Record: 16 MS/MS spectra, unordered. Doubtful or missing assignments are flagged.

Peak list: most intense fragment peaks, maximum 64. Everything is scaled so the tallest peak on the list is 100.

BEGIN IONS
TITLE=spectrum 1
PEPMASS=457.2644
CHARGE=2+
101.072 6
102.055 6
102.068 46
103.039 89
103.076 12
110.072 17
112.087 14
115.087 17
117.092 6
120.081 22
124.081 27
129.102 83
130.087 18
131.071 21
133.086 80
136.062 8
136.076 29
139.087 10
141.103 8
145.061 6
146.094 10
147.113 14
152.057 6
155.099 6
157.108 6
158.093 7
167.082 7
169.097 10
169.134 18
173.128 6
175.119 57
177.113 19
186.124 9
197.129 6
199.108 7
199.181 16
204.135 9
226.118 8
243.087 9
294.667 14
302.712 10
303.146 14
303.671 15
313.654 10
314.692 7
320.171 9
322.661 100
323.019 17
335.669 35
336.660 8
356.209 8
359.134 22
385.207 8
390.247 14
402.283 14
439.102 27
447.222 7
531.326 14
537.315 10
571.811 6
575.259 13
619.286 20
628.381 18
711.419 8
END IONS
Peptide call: REPVASVR 0.90
Molecular formula: C38H68N14O12
Mass error: +0.1 ppm
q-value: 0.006
Assignments: 175.119 is y1 | 628.381 is y6 | 531.326 is y5 | 112.087 is imm R-NH3 | 158.093 is y1-NH3 | 314.692 is y6^2 | 102.055 is imm E | 157.108 is y1-H2O

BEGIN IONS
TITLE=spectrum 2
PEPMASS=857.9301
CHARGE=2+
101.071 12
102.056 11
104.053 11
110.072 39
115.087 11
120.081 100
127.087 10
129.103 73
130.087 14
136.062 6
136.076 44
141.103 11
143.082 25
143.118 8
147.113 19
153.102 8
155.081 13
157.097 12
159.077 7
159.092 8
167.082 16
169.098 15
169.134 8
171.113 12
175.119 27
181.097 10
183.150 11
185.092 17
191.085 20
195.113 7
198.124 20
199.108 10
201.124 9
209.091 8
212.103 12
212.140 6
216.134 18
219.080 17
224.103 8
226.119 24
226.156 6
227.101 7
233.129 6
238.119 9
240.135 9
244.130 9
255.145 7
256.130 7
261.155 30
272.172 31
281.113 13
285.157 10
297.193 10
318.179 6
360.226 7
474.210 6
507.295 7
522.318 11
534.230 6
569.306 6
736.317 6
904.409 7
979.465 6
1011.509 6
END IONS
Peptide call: SKS(+79.97)KVQEQAAAFVNK 0.65; alternatively S(+79.97)KSKVQEQAAAFVNK 0.20
Assignments for the leading candidate: 120.081 is imm F | 129.103 is y1-H2O | 261.155 is y2 | 198.124 is b2-H2O | 147.113 is y1 | 216.134 is b2 | 130.087 is y1-NH3 | 101.071 is imm Q | 102.056 is imm E | 199.108 is b2-NH3 | 285.157 is b3-H3PO4 | 244.130 is y2-NH3 | 360.226 is y3 | 507.295 is y4 | 318.179 is internal AFV

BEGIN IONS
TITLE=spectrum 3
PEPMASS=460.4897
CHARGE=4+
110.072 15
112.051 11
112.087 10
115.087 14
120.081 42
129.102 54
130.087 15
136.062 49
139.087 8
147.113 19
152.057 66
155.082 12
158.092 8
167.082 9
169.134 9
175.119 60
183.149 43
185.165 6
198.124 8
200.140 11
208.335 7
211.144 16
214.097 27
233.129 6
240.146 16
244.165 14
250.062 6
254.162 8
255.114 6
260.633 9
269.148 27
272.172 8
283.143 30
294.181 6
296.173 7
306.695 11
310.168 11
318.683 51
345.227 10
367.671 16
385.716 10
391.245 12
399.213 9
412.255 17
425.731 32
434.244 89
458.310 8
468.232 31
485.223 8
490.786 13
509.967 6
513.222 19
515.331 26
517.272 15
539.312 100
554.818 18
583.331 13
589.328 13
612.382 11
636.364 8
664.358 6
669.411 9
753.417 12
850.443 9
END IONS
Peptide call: AGRNS(+79.97)PVPLPPRPASSR 0.99
Molecular formula: C75H128N27O25P
Mass error: -0.8 ppm
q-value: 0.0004
Assignments: 539.312 is y10^2 | 434.244 is y8^2 | 175.119 is y1 | 425.731 is y8-NH3^2 | 468.232 is b5-H3PO4 | 283.143 is b6-H3PO4^2 | 517.272 is y5 | 490.786 is y9^2 | 385.716 is y7^2 | 112.087 is imm R-NH3 | 399.213 is b4 | 158.092 is y1-NH3 | 664.358 is b7-H3PO4 | 294.181 is internal PVP

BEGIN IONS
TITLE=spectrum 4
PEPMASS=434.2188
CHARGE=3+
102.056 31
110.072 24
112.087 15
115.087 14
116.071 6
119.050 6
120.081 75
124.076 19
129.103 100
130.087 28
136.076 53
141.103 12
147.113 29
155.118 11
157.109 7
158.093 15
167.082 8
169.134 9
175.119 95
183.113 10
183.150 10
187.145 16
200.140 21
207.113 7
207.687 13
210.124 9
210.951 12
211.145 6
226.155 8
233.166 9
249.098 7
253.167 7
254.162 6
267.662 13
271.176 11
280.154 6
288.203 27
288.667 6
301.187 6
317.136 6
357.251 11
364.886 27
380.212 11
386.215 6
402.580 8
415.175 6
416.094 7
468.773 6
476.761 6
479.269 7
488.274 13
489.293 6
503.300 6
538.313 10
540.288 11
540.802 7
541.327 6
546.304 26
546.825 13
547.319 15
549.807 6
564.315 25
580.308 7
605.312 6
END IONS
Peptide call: KKY(+79.97)IEQQQR 0.80
Assignments: 129.103 is b2^2 | 175.119 is y1 | 136.076 is imm Y | 102.056 is imm E | 158.093 is y1-NH3 | 112.087 is imm R-NH3 | 157.109 is y1-H2O | 280.154 is y4^2

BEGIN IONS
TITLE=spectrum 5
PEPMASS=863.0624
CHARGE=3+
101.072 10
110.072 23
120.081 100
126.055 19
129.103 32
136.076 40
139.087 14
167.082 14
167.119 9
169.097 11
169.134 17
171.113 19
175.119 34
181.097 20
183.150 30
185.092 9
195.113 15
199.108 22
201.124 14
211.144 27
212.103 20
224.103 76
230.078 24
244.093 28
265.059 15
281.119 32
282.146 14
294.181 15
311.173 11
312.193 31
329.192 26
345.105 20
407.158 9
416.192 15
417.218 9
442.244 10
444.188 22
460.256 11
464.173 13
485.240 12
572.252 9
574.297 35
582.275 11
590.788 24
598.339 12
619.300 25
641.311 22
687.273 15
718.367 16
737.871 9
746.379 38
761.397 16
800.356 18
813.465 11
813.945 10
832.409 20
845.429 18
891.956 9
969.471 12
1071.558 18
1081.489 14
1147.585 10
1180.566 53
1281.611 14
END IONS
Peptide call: S(+79.97)PGGYQDIPTPITPNHNVAMNQR 0.99
Molecular formula: C107H168N33O38PS
Mass error: -1.3 ppm
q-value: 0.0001
Assignments: 224.103 is b3-H3PO4 | 1180.566 is y10 | 136.076 is imm Y | 746.379 is y13^2 | 175.119 is y1 | 312.193 is internal IPT | 183.150 is internal IP-CO | 244.093 is internal QD | 211.144 is internal IP | 619.300 is y5 | 590.788 is y10^2 | 110.072 is imm H | 444.188 is b5-H3PO4 | 199.108 is internal PT | 641.311 is y11^2 | 832.409 is y7 | 181.097 is internal PT-H2O | 212.103 is internal PN | 171.113 is internal VA | 845.429 is y15^2 | 800.356 is b8-H3PO4 | 718.367 is y6 | 294.181 is internal IPT-H2O | 265.059 is b2 | 687.273 is b7-H3PO4 | 167.082 is b2-H3PO4 | 1281.611 is y11 | 969.471 is y8 | 485.240 is y8^2 | 582.275 is y10-NH3^2 | 101.072 is imm Q | 737.871 is y13-NH3^2 | 407.158 is internal YQD | 572.252 is b6-H3PO4 | 417.218 is y3

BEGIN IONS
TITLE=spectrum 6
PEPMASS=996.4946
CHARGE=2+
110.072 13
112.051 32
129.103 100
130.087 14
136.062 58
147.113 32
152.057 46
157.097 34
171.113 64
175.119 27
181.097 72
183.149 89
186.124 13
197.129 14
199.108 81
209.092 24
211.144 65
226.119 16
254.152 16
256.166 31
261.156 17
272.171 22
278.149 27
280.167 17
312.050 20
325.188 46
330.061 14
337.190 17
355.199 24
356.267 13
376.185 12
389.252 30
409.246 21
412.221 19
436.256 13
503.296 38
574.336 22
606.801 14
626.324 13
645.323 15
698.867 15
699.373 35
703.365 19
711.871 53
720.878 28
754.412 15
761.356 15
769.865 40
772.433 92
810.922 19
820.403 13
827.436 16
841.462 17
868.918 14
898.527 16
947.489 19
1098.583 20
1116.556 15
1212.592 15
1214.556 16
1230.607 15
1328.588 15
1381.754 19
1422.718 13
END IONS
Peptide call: VGVPTPINSSTS(+79.97)PTANGGKK 0.95
Molecular formula: C81H139N24O32P
Mass error: +1.1 ppm
Assignments: 129.103 is a2 | 772.433 is y8 | 325.188 is internal PIN | 769.865 is y15^2 | 503.296 is y5 | 157.097 is b2 | 147.113 is y1 | 256.166 is b3 | 389.252 is y4 | 720.878 is y15-H3PO4^2 | 355.199 is internal GVPT | 574.336 is y6 | 409.246 is internal PTPI | 412.221 is internal PINS | 841.462 is y9-H3PO4 | 254.152 is internal GVP | 1214.556 is y12 | 761.356 is y15-NH3^2 | 1328.588 is y13 | 1230.607 is y13-H3PO4 | 1116.556 is y12-H3PO4 | 130.087 is y1-NH3 | 868.918 is y17^2 | 436.256 is b5-H2O

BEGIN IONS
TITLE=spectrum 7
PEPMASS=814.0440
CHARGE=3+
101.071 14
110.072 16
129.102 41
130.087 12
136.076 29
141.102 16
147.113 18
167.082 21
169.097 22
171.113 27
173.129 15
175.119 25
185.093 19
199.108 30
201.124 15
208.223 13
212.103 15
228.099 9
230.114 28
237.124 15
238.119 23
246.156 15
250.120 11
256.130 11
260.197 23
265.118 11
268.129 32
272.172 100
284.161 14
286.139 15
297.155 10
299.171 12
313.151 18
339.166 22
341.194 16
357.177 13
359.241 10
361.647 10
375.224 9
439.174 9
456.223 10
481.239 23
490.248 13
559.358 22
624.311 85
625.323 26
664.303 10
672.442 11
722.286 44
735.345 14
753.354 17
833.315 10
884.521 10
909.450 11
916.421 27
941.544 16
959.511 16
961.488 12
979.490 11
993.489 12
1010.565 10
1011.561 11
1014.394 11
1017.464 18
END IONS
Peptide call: KSSIVS(+79.97)ITTVTQTYEPADS(+79.97)PR 0.40; alternatively KSS(+79.97)IVSITTVTQTYEPADS(+79.97)PR 0.20; alternatively KS(+79.97)SIVSITTVTQTYEPADS(+79.97)PR 0.10; alternatively KSSIVSITT(+79.97)VTQTYEPADS(+79.97)PR 0.05
Assignments for the leading candidate: 272.172 is y2 | 624.311 is y6-H3PO4 | 722.286 is y6 | 199.108 is b2-NH3 | 136.076 is imm Y | 916.421 is y8-H3PO4 | 175.119 is y1 | 1017.464 is y9-H3PO4 | 753.354 is y7-H3PO4 | 341.194 is y3-H3PO4 | 286.139 is b3-NH3 | 101.071 is imm Q | 490.248 is b9-H2O^2 | 979.490 is b9-H2O | 1014.394 is y8 | 361.647 is y6^2 | 664.303 is b6-H2O | 833.315 is y7-H2O | 456.223 is y4-H3PO4 | 439.174 is y3

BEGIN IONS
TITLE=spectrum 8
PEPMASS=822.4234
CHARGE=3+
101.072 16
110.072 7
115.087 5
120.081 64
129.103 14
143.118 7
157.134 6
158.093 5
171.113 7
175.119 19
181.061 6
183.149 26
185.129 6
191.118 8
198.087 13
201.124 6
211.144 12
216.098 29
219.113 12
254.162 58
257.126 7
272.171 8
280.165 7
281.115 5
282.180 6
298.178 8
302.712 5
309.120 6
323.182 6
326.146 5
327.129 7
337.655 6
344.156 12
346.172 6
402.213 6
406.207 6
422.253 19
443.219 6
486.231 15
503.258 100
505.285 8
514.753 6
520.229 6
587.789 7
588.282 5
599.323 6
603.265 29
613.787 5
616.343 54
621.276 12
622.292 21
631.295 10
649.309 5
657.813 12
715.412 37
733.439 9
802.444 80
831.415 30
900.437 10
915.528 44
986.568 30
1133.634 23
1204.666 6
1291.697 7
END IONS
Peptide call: RPS(+79.97)VTPISQQSAFAISVLPSSGR 0.98
Molecular formula: C104H174N31O36P
Mass error: +0.3 ppm
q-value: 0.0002
Assignments: 503.258 is y5 | 802.444 is y8 | 120.081 is imm F | 254.162 is b2 | 616.343 is y6 | 915.528 is y9 | 715.412 is y7 | 986.568 is y10 | 831.415 is b7 | 216.098 is internal SQ | 603.265 is b5-H2O | 183.149 is internal PI-CO | 1133.634 is y11 | 622.292 is b11-H2O^2 | 175.119 is y1 | 422.253 is b4-H3PO4 | 101.072 is imm Q | 486.231 is y5-NH3 | 198.087 is internal SQ-H2O | 657.813 is b12-H2O^2 | 211.144 is internal PI | 344.156 is internal SQQ | 621.276 is b5 | 219.113 is internal AF | 900.437 is b8-H2O | 733.439 is b7-H3PO4 | 298.178 is internal VTP | 191.118 is internal AF-CO | 1291.697 is y13 | 280.165 is internal VTP-H2O | 587.789 is b10^2 | 257.126 is internal QQ | 185.129 is internal AI | 406.207 is y4 | 520.229 is b4 | 514.753 is b9-H2O^2 | 157.134 is internal AI-CO | 1204.666 is y12 | 201.124 is internal VT | 323.182 is b3-H3PO4 | 158.093 is y1-NH3 | 326.146 is internal SQQ-H2O

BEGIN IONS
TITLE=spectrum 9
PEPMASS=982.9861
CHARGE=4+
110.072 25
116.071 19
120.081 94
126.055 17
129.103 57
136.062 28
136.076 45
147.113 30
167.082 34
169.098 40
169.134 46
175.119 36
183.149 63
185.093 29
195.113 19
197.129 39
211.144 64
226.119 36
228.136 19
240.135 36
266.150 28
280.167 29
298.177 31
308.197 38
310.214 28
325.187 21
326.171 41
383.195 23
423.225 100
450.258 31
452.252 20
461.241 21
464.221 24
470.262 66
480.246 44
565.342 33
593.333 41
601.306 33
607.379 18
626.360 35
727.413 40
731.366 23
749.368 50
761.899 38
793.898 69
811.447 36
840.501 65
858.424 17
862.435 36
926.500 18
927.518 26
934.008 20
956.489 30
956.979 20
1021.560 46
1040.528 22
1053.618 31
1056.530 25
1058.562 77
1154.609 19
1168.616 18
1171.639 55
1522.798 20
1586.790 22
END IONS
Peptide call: IPVPSIYSSNLPPIDGISS(+79.97)PVEPSSM(+15.99)DNVLTRPPEK 0.60; alternatively IPVPSIYSSNLPPIDGIS(+79.97)SPVEPSSM(+15.99)DNVLTRPPEK 0.30
Assignments for the leading candidate: 423.225 is internal PPID | 1058.562 is b10 | 793.898 is y14^2 | 470.262 is y4 | 840.501 is y7 | 211.144 is b2 | 183.149 is a2 | 129.103 is y1-H2O | 1171.639 is b11 | 136.076 is imm Y | 480.246 is internal PPIDG | 593.333 is internal PPIDGI | 326.171 is internal PID | 727.413 is y6 | 761.899 is y14-CH4SO^2 | 308.197 is internal LPP | 626.360 is y5 | 1053.618 is y9 | 298.177 is internal PSI | 956.489 is y17^2 | 147.113 is y1 | 280.167 is internal PSI-H2O | 310.214 is b3 | 383.195 is internal PIDG | 1040.528 is b10-H2O | 1586.790 is y14 | 461.241 is internal PSIY | 325.187 is internal NLP | 452.252 is y4-H2O | 1522.798 is y14-CH4SO | 1154.609 is b11-NH3 | 1168.616 is y10 | 607.379 is b6 | 926.500 is b9-H2O | 858.424 is y15^2

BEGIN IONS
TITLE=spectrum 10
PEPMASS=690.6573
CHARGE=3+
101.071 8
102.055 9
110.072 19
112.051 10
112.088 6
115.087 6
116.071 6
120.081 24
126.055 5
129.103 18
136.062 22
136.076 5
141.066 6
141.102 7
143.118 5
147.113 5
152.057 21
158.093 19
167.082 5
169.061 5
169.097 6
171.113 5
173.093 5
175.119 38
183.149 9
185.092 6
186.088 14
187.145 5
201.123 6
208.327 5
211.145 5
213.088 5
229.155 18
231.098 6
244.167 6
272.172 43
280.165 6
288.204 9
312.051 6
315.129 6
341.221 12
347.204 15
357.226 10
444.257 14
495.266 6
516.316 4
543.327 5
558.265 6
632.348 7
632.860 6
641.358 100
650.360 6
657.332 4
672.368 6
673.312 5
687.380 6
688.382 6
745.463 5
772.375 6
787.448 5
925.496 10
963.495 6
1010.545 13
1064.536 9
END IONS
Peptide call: KHNTGSTSSDET(+79.97)PPPLPPK 0.40; alternatively KHNTGSTSS(+79.97)DETPPPLPPK 0.05
Assignments for the leading candidate: 110.072 is imm H | 129.103 is y1-H2O | 341.221 is y3 | 102.055 is imm E | 244.167 is y2 | 745.463 is y7 | 171.113 is y3^2 | 147.113 is y1

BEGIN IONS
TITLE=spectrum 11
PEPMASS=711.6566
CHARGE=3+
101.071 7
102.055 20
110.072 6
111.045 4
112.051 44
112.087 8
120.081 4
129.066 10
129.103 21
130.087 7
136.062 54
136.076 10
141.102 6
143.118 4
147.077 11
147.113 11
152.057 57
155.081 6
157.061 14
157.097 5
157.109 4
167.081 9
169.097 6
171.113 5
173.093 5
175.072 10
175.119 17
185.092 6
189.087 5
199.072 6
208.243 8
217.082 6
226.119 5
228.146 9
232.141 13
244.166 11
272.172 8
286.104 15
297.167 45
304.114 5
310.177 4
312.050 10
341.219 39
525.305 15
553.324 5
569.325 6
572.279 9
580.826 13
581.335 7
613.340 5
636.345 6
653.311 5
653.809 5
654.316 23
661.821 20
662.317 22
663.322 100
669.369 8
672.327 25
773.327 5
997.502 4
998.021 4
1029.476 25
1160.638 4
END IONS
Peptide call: SSEADNTTS(+79.97)PPIGRDPSPPK 0.70; alternatively SSEADNTT(+79.97)SPPIGRDPSPPK 0.10; alternatively SSEADNT(+79.97)TSPPIGRDPSPPK 0.05
Assignments for the leading candidate: 341.219 is y3 | 129.103 is y1-H2O | 102.055 is imm E | 525.305 is y5 | 286.104 is b3-H2O | 157.061 is b2-H2O | 580.826 is y11^2 | 147.113 is y1 | 147.077 is a2 | 244.166 is y2 | 175.072 is b2 | 112.087 is imm R-NH3 | 130.087 is y1-NH3 | 304.114 is b3 | 171.113 is y3^2 | 1160.638 is y11

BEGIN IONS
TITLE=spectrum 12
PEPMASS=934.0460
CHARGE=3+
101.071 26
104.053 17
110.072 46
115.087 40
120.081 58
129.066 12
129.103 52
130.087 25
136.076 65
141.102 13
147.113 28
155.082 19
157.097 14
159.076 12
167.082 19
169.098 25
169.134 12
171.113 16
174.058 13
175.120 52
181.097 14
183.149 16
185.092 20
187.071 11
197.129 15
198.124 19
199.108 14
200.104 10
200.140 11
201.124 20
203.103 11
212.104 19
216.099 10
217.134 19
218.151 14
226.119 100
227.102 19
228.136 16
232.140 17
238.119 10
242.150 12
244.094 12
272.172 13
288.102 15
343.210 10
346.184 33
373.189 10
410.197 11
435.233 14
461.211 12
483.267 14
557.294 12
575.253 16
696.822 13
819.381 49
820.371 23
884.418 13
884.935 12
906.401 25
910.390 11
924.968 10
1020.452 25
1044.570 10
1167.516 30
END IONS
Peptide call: TTS(+79.97)SGS(+79.97)FHAGAPFPQFNSPFNDNGR 0.25; alternatively TTSS(+79.97)GS(+79.97)FHAGAPFPQFNSPFNDNGR 0.25; alternatively TTS(+79.97)S(+79.97)GSFHAGAPFPQFNSPFNDNGR 0.20
Assignments for the leading candidate: 226.119 is internal GAP | 120.081 is imm F | 175.120 is y1 | 819.381 is y7 | 110.072 is imm H | 346.184 is y3 | 1167.516 is y10 | 101.071 is imm Q | 1020.452 is y9 | 906.401 is y8 | 185.092 is b2-H2O | 232.140 is y2 | 575.253 is y5 | 696.822 is y12^2 | 461.211 is y4 | 410.197 is y7^2 | 203.103 is b2 | 373.189 is internal FPQ | 200.104 is internal AGA

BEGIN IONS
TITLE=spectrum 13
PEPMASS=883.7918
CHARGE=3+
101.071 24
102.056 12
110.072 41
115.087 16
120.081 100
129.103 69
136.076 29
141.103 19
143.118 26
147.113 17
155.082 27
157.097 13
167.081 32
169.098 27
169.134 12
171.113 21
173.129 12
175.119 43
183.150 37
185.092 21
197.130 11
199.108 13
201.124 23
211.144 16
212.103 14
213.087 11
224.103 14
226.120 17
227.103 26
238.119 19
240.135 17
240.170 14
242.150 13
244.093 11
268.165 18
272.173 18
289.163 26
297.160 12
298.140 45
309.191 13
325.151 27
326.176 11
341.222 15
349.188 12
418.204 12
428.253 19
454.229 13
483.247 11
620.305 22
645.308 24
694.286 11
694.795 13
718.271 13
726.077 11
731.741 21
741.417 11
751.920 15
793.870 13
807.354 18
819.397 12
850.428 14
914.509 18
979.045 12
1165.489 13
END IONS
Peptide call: GLLSDKAEKPALHAAPLDQVS(+79.97)PGIAA 0.60
Assignments: 110.072 is imm H | 143.118 is a2 | 101.071 is imm Q | 171.113 is b2 | 428.253 is y5 | 914.509 is b18^2 | 751.920 is b15^2 | 102.056 is imm E

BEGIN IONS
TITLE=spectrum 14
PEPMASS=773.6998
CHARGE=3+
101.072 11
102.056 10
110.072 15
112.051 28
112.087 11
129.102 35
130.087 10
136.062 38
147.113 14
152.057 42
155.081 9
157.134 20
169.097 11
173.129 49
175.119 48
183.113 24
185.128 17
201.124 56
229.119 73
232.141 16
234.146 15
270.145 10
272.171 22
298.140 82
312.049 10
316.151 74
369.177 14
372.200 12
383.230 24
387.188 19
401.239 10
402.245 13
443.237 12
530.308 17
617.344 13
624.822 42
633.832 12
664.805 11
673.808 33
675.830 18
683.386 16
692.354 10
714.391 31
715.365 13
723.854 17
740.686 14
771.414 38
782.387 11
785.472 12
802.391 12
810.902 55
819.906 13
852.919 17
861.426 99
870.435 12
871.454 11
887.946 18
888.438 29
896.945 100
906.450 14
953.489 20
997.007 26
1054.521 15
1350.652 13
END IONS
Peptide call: LDSLATGGRPGS(+79.97)NGGQGPSGAGIGR 0.99
Molecular formula: C90H152N33O37P
Mass error: +0.5 ppm
Assignments: 896.945 is y21-H3PO4^2 | 861.426 is y20-H3PO4^2 | 298.140 is b3-H2O | 316.151 is b3 | 229.119 is b2 | 201.124 is a2 | 810.902 is y19-H3PO4^2 | 175.119 is y1 | 771.414 is y9 | 714.391 is y8 | 997.007 is y23-H3PO4^2 | 953.489 is y22-H3PO4^2 | 157.134 is internal LA-CO | 387.188 is internal DSLA | 675.830 is y16-H3PO4^2 | 530.308 is y6 | 185.128 is internal LA | 232.141 is y2 | 1054.521 is y24-H3PO4^2 | 402.245 is y4 | 1350.652 is y16-H3PO4 | 617.344 is y7 | 715.365 is b8 | 372.200 is internal TGGR | 101.072 is imm Q | 782.387 is y18-H3PO4^2 | 112.087 is imm R-NH3 | 155.081 is internal PG

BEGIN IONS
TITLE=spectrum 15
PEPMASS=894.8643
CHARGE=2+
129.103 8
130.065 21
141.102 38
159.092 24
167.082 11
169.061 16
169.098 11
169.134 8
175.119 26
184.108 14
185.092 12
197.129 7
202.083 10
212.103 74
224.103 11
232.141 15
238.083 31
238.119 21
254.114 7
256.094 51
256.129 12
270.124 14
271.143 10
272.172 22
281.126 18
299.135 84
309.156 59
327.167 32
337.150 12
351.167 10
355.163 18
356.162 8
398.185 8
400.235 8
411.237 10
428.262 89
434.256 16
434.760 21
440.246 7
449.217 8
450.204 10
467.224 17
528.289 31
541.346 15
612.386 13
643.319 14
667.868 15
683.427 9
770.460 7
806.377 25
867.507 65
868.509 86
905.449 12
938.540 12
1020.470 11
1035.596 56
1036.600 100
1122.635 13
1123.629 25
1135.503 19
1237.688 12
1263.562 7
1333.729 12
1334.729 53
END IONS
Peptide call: AST(+79.97)WQDDVYDQQPR 0.55; alternatively AS(+79.97)TWQDDVYDQQPR 0.35
Assignments for the leading candidate: 528.289 is y4 | 175.119 is y1 | 806.377 is y6 | 159.092 is imm W | 272.172 is y2 | 1135.503 is y9 | 643.319 is y5 | 905.449 is y7 | 1020.470 is y8 | 400.235 is y3 | 1263.562 is y10

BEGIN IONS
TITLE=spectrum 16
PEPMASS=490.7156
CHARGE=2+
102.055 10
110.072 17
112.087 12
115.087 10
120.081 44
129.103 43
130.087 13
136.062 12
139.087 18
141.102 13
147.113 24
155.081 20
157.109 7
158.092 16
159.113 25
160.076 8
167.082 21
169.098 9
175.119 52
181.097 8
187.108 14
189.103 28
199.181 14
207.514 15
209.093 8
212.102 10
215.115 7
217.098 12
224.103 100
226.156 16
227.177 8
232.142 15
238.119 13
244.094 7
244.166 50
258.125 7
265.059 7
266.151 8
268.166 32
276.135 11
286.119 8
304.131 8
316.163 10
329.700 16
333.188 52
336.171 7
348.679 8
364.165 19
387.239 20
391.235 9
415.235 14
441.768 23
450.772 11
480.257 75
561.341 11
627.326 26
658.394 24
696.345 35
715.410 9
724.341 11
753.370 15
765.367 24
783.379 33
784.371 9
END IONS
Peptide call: VSS(+79.97)FFTGR 0.98
Molecular formula: C41H62N11O15P
Mass error: +0.2 ppm
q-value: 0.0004
Assignments: 480.257 is y4 | 333.188 is y3 | 175.119 is y1 | 120.081 is imm F | 696.345 is y6-H3PO4 | 783.379 is y7-H3PO4 | 627.326 is y5 | 159.113 is a2 | 158.092 is y1-NH3 | 232.142 is y2 | 187.108 is b2 | 112.087 is imm R-NH3 | 316.163 is y3-NH3 | 169.098 is b2-H2O | 348.679 is y6-H3PO4^2 | 157.109 is y1-H2O | 215.115 is y2-NH3

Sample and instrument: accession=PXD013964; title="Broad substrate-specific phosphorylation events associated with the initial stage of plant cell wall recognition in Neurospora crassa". The specimen is from Neurospora crassa. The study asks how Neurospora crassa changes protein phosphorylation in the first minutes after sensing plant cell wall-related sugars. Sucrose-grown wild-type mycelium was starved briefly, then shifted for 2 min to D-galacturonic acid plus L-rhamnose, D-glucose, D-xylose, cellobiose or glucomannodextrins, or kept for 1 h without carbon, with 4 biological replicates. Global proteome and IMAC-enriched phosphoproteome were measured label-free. Peptides were generated by digestion with trypsin. MS used: Q Exactive.